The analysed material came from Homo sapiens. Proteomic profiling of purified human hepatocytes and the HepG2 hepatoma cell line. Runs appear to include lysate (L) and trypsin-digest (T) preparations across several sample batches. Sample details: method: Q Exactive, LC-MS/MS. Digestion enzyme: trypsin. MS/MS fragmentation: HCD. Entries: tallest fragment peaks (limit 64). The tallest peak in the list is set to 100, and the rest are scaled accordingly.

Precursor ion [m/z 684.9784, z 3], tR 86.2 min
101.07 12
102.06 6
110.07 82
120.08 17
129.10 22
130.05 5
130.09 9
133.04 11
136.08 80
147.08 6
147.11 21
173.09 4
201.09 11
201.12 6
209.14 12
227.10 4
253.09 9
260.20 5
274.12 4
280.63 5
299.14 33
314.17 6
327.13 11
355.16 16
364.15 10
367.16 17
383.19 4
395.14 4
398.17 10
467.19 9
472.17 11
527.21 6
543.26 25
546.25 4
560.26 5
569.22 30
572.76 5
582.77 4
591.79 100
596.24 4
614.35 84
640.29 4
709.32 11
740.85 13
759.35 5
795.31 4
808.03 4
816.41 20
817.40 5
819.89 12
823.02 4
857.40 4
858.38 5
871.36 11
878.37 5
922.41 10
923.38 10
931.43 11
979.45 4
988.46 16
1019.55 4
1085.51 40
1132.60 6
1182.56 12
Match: YYAELC[Carbamidomethyl]APPGN[Deamidated]SDPEQLK
Probability: 99%
Close rivals: none found
Chemical formula: C90H133N21O32S; Error: -0.6 ppm; Explained intensity: 70%; Cleavages seen: 12 of 17; From protein: Phosphopentomutase (PGM2, Q96G03); Order not shown by the fragments: C6-A7, S12-D13, P14-Q16
Fragment ions:
101.07: Imm-Q
102.06: Imm-E
129.10: y1-H2O
130.09: y1-NH3
133.04: Imm-C(cam)
136.08: Imm-Y
147.11: y1
173.09: internal AE-CO
201.09: internal AE
227.10: internal PE
260.20: y2
274.12: internal LC[Carbamidomethyl]
299.14: a2
314.17: internal AEL
327.13: b2
355.16: internal PEQ
364.15: internal YAE
367.16: internal PPGN[Deamidated]
398.17: b3
472.17: internal PGN[Deamidated]SD
527.21: b4
543.26: y10++
569.22: internal PPGN[Deamidated]SD
582.77: y11-H2O++
591.79: y11++
614.35: y5
640.29: b5
816.41: y7
871.36: b7
931.43: y8
988.46: y9
1085.51: y10
1182.56: y11